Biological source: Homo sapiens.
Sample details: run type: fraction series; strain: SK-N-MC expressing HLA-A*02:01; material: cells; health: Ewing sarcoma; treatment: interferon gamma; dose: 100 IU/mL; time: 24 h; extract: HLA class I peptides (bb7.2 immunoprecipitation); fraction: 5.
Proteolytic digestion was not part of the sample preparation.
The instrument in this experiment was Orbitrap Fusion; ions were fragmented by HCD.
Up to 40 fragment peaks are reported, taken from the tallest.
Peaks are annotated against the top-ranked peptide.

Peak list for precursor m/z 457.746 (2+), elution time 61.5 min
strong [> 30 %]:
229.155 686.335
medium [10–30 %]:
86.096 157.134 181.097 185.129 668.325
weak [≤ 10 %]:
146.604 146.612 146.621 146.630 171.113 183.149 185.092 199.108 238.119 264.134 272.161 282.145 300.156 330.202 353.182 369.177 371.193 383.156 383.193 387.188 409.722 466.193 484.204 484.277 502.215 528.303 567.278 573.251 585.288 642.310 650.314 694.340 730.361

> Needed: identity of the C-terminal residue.
Leucine or isoleucine (L/I).

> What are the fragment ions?
86.096,immonium L/I
157.134,a2+
171.113,int(PT-CO)
181.097,int(PT-H2O)
185.129,b2+
199.108,int(PT)
229.155,y2+
272.161,b3+
282.145,int(PTT-H2O)
300.156,int(PTT)
330.202,y3+
369.177,b4-H2O+
387.188,b4+
528.303,y5+
567.278,b6-H2O+
585.288,b6+
668.325,b7-H2O+
686.335,b7+
730.361,y7+

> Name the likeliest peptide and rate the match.
ALSDPTTPL
Reliability: 0.99

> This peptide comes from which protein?
Rho guanine nucleotide exchange factor 40 (ARHGEF40, Q8TER5), residues 1511 to 1519.

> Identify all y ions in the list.
y2, y3, y5 and y7.

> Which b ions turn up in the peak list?
b2, b3, b4, b6 and b7.